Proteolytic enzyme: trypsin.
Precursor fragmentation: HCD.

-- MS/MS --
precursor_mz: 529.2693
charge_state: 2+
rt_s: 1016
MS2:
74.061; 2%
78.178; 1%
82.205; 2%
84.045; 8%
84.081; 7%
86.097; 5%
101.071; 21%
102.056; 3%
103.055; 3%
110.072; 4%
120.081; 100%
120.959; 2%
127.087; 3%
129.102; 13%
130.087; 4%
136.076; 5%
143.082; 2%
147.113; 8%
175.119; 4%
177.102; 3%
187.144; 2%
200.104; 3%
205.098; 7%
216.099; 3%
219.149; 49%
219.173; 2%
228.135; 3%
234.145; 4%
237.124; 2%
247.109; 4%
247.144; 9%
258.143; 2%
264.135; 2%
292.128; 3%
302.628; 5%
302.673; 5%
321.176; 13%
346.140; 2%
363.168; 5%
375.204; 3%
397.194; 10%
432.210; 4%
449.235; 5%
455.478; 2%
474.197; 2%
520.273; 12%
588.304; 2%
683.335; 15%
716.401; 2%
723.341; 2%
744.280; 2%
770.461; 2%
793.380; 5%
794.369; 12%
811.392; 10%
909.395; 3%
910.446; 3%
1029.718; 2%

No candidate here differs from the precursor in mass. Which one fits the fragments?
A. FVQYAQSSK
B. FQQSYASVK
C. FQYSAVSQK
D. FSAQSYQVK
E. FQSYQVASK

FVQYAQSSK, choice A.

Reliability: near certain, 99%
Ion assignments: immonium Q-NH3 = 84.045, immonium K-NH3 = 84.081, immonium Q = 101.071, immonium F = 120.081, y1-H2O = 129.102, y1-NH3 = 130.087, immonium Y = 136.076, y1 = 147.113, int AQ = 200.104, int QS = 216.099, a2 = 219.149, int VQ = 228.135, y2 = 234.145, b2 = 247.144, int QY-CO = 264.135, int QY = 292.128, y3 = 321.176, int QYA = 363.168, b3 = 375.204, y7-H2O^2 = 397.194, y4-NH3 = 432.210, y4 = 449.235, y5 = 520.273, y6 = 683.335, y7-H2O = 793.380, y7-NH3 = 794.369, y7 = 811.392